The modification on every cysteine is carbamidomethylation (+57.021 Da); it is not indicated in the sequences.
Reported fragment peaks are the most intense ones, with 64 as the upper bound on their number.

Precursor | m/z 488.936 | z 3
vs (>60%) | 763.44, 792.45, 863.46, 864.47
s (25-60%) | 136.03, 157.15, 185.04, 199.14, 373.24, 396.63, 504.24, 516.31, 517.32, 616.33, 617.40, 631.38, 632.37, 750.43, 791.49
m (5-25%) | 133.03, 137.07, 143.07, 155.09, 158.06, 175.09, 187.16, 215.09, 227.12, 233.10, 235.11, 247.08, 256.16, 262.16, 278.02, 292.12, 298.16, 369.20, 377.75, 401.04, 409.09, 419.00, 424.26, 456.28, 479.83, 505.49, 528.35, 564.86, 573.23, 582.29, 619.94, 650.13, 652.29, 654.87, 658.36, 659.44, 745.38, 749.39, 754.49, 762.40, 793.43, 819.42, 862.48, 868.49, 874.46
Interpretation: IIIDK(+8.01)EYYYTK(+8.01) (confidence 90%)
Theoretical neutral mass: 1463.7883 Da | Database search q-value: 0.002 | Protein: COP9 signalosome complex subunit 6 (COPS6, Q7L5N1) | Protein positions: 98-108 | Taxon: Homo sapiens | Observed mass: 1463.786 Da | Order not shown by the fragments: I3-K5
Identified fragments: 199.14 a2, 136.03 imm. Y, 373.24 y5^2+, 256.16 y2, 155.09 y1, 619.94 y9^2+, 874.46 y6, 745.38 y5, 227.12 b2, 582.29 y4

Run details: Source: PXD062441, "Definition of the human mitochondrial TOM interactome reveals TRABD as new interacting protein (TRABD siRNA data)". Taxonomy: Homo sapiens. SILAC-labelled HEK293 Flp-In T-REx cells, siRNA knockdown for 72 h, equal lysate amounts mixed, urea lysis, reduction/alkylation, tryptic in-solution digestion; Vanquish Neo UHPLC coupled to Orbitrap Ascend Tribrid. Sample details: strain: HEK293 Flp-In T-REx; material: whole cell lysate; medium: SILAC DMEM high glucose with 10% dialyzed FBS; time: 72 h after siRNA transfection; silac mix: TRABD siRNA versus non-targeting siRNA. Protein digestion was performed with trypsin. Which instrument and fragmentation? Orbitrap Ascend and HCD. MS2 resolution: low (0.5 m/z tolerance).